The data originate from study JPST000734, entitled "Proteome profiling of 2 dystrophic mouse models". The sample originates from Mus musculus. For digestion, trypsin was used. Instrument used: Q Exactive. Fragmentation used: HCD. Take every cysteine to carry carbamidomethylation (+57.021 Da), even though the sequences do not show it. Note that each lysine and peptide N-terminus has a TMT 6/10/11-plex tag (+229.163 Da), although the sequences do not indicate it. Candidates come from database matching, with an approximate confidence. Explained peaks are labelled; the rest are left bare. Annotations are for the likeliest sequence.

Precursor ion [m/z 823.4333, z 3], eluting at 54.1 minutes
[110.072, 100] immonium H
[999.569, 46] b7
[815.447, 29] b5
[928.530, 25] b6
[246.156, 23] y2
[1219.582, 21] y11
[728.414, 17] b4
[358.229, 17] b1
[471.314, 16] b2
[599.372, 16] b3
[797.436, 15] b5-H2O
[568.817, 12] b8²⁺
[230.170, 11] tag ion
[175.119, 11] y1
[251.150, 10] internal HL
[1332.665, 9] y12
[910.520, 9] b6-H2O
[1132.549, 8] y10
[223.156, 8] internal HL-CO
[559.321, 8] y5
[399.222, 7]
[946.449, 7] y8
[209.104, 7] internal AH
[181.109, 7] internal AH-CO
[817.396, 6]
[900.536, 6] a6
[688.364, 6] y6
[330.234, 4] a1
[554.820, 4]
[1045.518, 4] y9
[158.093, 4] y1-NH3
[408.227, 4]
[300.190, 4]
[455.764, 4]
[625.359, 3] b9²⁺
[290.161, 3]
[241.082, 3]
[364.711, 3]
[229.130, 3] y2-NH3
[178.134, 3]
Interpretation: QLQESLAHLSSVEEELAEAR
Confidence in the match: 0.99
Modified residues: only the fixed ones | Chemical formula: C102[13C]4H175N28[15N]O38 | Calculated monoisotopic mass: 2467.2757 Da | Intensity explained: 92% | Cleavages seen: 16 of 19 | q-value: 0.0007 | Source protein: FYVE and coiled-coil domain-containing protein 1 (Fyco1, Q8VDC1) | Location: 463-482 | Order taken from the database: L16-E18